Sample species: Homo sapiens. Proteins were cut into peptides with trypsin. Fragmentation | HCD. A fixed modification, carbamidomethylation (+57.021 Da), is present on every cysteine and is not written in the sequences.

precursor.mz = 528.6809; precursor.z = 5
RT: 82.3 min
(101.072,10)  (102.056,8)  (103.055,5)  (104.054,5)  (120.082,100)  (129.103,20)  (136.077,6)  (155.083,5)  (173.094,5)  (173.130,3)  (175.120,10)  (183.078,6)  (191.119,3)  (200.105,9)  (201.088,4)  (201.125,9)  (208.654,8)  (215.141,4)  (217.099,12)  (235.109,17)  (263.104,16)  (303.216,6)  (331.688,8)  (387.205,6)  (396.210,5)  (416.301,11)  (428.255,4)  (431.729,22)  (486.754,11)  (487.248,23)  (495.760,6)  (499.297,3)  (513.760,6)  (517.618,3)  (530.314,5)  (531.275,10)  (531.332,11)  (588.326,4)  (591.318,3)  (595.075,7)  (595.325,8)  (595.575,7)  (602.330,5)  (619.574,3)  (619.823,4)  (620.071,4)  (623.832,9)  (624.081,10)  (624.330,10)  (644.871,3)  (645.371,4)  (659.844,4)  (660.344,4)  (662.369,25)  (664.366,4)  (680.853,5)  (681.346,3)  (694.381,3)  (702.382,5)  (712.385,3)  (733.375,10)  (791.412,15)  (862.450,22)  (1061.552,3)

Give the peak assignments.
120.08  imm F
662.37  y5
487.25  y8-NH3 2+
862.45  y7
431.73  y7 2+
235.11  a2
263.10  b2
791.41  y6
531.33  y4
416.30  y3
486.75  y8-H2O 2+
101.07  imm Q
733.38  b12 2+
175.12  y1
531.28  y9 2+
200.11  internal AQ
208.65  y3 2+
331.69  y5 2+
102.06  imm E
387.21  y6-H2O 2+
303.22  y2
136.08  imm Y
183.08  internal AE-H2O
495.76  y8 2+
104.05  imm M
680.85  y12 2+
396.21  y6 2+
173.09  internal AE-CO
201.09  internal AE
428.26  internal LKDA
1061.55  y9
712.39  y18 3+

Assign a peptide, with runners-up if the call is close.
FDLEKYNQLKDAIAQAEMDLKR - very high

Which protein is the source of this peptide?
Calcium uniporter protein, mitochondrial (MCU, Q8NE86), residues 312 to 333.